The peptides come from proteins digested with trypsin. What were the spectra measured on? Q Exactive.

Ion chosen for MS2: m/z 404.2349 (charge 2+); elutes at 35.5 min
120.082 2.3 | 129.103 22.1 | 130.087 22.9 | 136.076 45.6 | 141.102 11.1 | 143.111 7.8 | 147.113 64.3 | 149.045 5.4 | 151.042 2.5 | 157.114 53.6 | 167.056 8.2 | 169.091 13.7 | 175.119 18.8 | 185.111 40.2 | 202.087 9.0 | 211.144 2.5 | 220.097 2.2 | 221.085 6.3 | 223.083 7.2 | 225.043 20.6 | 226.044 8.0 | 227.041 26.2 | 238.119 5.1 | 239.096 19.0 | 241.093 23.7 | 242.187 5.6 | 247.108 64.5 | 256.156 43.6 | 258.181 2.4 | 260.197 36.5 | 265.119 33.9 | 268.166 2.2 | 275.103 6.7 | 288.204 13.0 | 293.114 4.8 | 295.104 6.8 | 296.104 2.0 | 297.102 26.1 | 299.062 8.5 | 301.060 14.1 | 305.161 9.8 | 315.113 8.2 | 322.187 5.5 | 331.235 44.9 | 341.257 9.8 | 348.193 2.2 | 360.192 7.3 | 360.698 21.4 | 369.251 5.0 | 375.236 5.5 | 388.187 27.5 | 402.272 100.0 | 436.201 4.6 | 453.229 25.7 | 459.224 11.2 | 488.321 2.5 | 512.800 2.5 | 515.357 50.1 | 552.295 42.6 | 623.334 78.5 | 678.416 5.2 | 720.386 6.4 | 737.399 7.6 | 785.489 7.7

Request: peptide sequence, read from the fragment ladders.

The precursor at m/z 404.2349 with charge 2+ has a neutral mass of 806.455 Da.

Reading the y ions from the C-terminus, with water plus a proton (19.018) as the start:
y1 147.113: +128.095 = K
y2 260.197: +113.084 = L/I
y3 331.235: +71.038 = A
y4 402.272: +71.037 = A
y5 515.357: +113.085 = L/I
y6 678.416: +163.059 = Y
End of the y ladder to MH+: 129.05 = E

The match is EYLAAIK (calculated mass 806.454 Da). The mass differences alone cannot distinguish L from I.

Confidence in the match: 0.99
Annotated peaks: y4 at 402.27, y1 at 147.11, y5 at 515.36, Imm-Y at 136.08, y3 at 331.24, y2 at 260.20, a2 at 265.12, b3-H2O at 388.19, y1-NH3 at 130.09, y1-H2O at 129.10, b4-H2O at 459.22, b2-H2O at 275.10, y2-H2O at 242.19, y6 at 678.42, int(LAAI) at 369.25, b2 at 293.11, y5 2+ at 258.18, int(YLA) at 348.19
Further peaks fit a co-eluting peptide: SPAVMFR [z=2] - y1 at 175.12, y2 at 322.19, y3 at 453.23, y4 at 552.30, y5 at 623.33, y6 at 720.39